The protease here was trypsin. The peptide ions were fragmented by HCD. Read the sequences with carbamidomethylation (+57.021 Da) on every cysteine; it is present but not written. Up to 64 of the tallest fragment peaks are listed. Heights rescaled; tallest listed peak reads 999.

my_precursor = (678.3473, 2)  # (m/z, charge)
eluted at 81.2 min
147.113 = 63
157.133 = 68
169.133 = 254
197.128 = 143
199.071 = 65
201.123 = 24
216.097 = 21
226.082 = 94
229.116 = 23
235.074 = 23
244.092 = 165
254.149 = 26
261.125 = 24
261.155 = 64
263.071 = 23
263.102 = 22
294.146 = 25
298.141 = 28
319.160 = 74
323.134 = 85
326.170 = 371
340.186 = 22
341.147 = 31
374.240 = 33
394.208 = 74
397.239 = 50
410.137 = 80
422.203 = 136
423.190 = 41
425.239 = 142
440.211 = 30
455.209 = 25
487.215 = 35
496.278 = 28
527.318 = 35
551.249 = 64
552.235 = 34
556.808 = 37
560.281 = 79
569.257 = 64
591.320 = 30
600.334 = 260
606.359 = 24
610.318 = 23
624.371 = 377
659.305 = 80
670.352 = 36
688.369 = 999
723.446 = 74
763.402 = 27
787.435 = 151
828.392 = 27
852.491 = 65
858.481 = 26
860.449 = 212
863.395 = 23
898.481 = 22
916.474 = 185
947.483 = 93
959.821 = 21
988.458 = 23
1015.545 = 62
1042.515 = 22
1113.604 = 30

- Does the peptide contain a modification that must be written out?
  Yes, report oxidation on M11.

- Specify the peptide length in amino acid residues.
  Number of residues: 12.

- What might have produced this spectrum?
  {"ENPVEVPPSLM(+15.99)K": "99%"}

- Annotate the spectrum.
  147.113 [y1], 294.146 [y2], 591.320 [y5], 688.369 [y6], 787.435 [y7], 916.474 [y8], 1015.545 [y9], 556.808 [y10^2], 244.092 [b2], 341.147 [b3], 440.211 [b4], 569.257 [b5], 527.318 [y5-CH4SO], 624.371 [y6-CH4SO], 670.352 [y6-H2O], 898.481 [y8-H2O], 226.082 [b2-H2O], 323.134 [b3-H2O], 422.203 [b4-H2O], 423.190 [b4-NH3], 551.249 [b5-H2O], 552.235 [b5-NH3], 216.097 [a2], 169.133 [PV-CO internal], 197.128 [PV internal], 201.123 [SL internal], 229.116 [VE internal], 261.125 [LM(+15.99) internal], 326.170 [PVE internal], 425.239 [PVEV internal]

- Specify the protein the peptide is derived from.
  Trigger factor (tig, Q6MH01, Bdellovibrio bacteriovorus), residues 298 to 309.

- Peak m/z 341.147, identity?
  m/z 341.147 is due to b3, that is, the first 3 residues (ENP), charge 1+.

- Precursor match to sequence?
  We calculate m/z 678.3474, so the error is -0.2 ppm.

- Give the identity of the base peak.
  Ion: y6. m/z: 688.369. Corresponds to the last 6 residues (PPSLMK), charge 1+.